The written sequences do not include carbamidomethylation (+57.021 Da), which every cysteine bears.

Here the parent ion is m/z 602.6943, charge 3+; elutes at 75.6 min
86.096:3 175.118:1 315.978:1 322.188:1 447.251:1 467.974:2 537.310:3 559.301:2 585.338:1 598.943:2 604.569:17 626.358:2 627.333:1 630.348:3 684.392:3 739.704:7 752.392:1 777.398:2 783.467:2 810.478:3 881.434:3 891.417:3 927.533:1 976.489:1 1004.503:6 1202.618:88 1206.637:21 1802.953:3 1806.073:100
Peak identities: 175.118 y1 +R, 626.358 b5, 810.478 b7 +IA, 684.392 y6-NH3, 1806.073 prec, 86.096 immonium L/I
Putative IDs:
- IRQLDIAPVVAEAVRR | 0.60

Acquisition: Origin (species): Pseudomonas fluorescens. Cultures grown 24 h in BHI broth, pelleted; whole-cell lysates urea-denatured, cysteines alkylated with iodoacetamide, trypsin digested; nanoLC-MS/MS on TripleTOF 6600 with information-dependent acquisition, ProteinPilot search against UniProt P. fluorescens. The sample: material: cells; medium: BHI broth; time: 24 h growth; extract: whole-cell lysate, tryptic digest. Proteins were digested with trypsin. The instrument in this experiment was TripleTOF 6600.